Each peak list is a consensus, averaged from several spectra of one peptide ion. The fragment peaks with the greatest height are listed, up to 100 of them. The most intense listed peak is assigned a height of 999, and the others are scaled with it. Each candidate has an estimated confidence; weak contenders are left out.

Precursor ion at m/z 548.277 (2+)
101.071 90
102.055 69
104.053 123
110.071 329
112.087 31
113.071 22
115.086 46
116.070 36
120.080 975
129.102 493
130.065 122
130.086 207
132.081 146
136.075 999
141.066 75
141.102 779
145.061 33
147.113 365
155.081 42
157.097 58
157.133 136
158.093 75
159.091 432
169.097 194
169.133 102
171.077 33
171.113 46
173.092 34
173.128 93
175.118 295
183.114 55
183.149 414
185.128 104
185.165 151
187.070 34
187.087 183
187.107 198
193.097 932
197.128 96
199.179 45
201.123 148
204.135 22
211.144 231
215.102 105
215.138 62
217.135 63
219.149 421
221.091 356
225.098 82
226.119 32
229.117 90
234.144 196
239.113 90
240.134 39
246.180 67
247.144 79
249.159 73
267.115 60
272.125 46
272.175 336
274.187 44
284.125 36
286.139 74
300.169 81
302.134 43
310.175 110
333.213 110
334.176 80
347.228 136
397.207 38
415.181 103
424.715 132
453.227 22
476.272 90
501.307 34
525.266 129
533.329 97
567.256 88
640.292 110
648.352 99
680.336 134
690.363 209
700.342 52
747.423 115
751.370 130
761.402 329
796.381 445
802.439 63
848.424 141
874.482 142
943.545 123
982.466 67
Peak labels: 147.113 (y1 +K) | 310.175 (y2 +Y) | 525.266 (y4 +TN) | 640.292 (y5 +D) | 796.381 (y7 +GV) | 982.466 (y8 +W) | 300.169 (b2 +LW) | 129.102 (y1-H2O) | 130.086 (y1-NH3) | 272.175 (a2) | 272.125 (internal GVD) | 136.075 (immonium Y) | 159.091 (immonium W)
Putative IDs: {"LWGVDTNYK": "99%"}
Formula: C51H74N12O15 | Explained intensity: 26% | Bonds covered: 6 of 8 | Source protein: Putative lipoprotein AcfD homolog (yghJ, P0CK95) | Location: 456-464 | Taxon: Escherichia coli | Stretches of unproven order: G3-V4, T6-N7

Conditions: Sample: Escherichia coli. MS2 fragmentation method: HCD.